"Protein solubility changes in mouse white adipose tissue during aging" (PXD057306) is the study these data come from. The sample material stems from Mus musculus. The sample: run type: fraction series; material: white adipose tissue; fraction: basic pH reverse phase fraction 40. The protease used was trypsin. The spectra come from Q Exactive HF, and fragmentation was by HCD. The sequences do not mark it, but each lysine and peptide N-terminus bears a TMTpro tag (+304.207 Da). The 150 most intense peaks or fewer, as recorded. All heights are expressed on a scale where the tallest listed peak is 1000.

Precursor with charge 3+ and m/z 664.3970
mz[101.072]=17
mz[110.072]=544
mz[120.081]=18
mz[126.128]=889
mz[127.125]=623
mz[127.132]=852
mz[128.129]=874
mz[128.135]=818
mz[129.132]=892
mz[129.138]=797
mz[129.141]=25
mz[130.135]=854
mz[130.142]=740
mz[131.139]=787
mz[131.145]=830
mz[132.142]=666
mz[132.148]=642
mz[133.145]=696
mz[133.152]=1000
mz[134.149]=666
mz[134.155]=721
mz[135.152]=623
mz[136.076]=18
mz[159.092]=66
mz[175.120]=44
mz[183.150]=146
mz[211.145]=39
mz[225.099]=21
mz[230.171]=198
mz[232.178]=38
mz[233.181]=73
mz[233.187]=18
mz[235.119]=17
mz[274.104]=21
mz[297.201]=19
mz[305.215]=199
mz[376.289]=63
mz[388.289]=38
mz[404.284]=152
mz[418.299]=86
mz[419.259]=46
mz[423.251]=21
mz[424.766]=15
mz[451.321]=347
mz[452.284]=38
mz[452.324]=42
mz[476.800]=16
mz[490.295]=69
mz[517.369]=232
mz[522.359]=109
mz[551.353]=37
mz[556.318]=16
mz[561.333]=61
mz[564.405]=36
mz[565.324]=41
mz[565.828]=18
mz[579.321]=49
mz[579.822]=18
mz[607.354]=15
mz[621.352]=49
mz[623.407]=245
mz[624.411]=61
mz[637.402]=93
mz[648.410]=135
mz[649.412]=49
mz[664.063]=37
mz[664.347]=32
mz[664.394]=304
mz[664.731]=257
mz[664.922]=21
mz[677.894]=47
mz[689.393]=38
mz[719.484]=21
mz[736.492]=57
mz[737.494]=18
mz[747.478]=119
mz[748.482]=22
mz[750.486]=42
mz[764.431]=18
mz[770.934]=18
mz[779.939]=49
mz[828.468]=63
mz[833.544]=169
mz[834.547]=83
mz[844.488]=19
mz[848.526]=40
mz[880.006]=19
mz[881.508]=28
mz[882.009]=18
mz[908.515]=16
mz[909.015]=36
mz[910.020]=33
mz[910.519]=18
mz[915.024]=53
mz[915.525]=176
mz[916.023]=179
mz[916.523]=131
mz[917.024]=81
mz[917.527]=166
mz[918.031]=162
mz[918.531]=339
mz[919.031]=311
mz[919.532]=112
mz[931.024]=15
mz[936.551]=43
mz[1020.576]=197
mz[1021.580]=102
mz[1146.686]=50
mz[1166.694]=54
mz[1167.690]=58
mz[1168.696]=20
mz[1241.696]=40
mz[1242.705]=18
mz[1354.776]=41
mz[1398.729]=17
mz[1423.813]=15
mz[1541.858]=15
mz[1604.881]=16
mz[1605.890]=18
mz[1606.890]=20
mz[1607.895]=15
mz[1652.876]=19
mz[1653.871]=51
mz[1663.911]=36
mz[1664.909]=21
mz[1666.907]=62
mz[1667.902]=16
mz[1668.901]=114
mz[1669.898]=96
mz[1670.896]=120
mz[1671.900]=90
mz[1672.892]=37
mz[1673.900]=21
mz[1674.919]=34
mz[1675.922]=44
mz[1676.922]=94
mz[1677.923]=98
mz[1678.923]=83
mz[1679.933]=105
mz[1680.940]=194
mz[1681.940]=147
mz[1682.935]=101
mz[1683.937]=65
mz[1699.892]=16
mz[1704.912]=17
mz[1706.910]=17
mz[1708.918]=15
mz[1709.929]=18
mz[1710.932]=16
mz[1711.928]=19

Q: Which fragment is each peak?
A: {"133.152": "reporter ion", "129.132": "reporter ion", "126.128": "reporter ion", "128.129": "reporter ion", "130.135": "reporter ion", "127.132": "reporter ion", "131.145": "reporter ion", "128.135": "reporter ion", "129.138": "reporter ion", "131.139": "reporter ion", "130.142": "reporter ion", "134.155": "reporter ion", "133.145": "reporter ion", "134.149": "reporter ion", "132.142": "reporter ion", "132.148": "reporter ion", "127.125": "reporter ion", "135.152": "reporter ion", "451.321": "y1", "918.531": "y5-H2O", "664.394": "prec+++", "664.731": "prec+++ iso1", "305.215": "whole tag", "919.532": "y5-H2O iso1", "637.402": "y2", "490.295": "b2", "159.092": "imm(W)", "828.468": "b5-NH3", "561.333": "b3", "1146.686": "y7", "621.352": "b9++", "677.894": "b10++", "419.259": "b1", "936.551": "y5", "750.486": "y3", "452.324": "y1 iso1", "1354.776": "b10", "1241.696": "b9", "689.393": "b4", "129.141": "reporter ion", "423.251": "b5++", "770.934": "b11++", "1242.705": "b9 iso1", "101.072": "imm(Q)"}

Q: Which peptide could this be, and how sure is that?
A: {"NAAQRPLGELWK": "99%"}

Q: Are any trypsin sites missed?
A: No missed sites.

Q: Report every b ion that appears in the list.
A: b1, b2, b3, b4, b5, b9, b10 and b11.

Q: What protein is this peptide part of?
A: Thymidylate kinase (Dtymk, P97930), residues 201 to 212.